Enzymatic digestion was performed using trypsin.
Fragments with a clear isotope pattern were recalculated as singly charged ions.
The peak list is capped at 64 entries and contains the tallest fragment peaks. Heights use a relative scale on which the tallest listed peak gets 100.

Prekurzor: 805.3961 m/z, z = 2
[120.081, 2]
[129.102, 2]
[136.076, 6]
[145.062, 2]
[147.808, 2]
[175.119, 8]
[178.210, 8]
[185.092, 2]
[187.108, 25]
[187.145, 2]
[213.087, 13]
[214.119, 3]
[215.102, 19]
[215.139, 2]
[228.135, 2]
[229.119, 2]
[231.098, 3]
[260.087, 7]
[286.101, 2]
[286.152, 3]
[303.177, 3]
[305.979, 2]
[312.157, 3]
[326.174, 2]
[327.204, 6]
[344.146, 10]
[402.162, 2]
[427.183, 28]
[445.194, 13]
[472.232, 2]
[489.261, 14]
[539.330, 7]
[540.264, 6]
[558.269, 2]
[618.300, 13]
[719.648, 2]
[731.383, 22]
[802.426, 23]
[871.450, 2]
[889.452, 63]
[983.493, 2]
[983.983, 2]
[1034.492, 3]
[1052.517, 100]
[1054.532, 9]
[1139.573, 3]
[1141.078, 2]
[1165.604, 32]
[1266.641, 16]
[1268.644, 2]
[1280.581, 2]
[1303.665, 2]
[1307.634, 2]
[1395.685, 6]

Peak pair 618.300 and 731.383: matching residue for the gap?
Gap 113.083: leucine or isoleucine (L/I), residue mass 113.084.

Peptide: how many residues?
Residue count: 13.

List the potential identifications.
DVETLYSALEWQR (prob. 0.99)

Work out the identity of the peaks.
ion	m/z
y1	175.12
y2	303.18
y3	489.26
y4	618.30
y5	731.38
y6	802.43
y7	889.45
y8	1052.52
y9	1165.60
y10	1266.64
y11	1395.69
b2	215.10
b3	344.15
b4	445.19
y2-NH3	286.15
y3-NH3	472.23
y7-H2O	871.45
b4-H2O	427.18
b5-H2O	540.26
a2	187.11
internal TL-CO	187.15
internal ET-H2O	213.09
internal TL	215.14
internal VE	229.12
internal ET	231.10
Imm-Y	136.08

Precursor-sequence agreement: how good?
The error is -0.5 ppm relative to the theoretical m/z of 805.3965.

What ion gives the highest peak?
Ion y8 is the peak at m/z 1052.517: the last 8 residues (YSALEWQR), charge 1+.